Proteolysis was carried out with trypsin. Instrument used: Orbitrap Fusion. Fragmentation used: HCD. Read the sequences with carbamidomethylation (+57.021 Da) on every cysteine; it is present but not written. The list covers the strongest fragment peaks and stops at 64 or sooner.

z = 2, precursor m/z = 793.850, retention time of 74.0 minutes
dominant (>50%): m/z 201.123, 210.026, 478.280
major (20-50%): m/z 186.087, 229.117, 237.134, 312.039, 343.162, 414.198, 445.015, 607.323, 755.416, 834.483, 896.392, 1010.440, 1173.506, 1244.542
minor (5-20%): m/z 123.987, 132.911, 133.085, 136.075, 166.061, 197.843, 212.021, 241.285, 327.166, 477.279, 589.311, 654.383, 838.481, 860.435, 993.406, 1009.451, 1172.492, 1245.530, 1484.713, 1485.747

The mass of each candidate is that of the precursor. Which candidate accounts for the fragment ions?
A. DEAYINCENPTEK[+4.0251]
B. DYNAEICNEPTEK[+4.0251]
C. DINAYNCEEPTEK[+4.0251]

Answer: C

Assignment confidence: very strong
Peak annotations: 136.075 (imm Y) | 186.087 (internal NA) | 201.123 (a2) | 229.117 (b2) | 343.162 (b3) | 414.198 (b4) | 478.280 (y4) | 589.311 (y5-H2O) | 607.323 (y5) | 896.392 (y7) | 993.406 (y8-NH3) | 1010.440 (y8) | 1173.506 (y9) | 1244.542 (y10)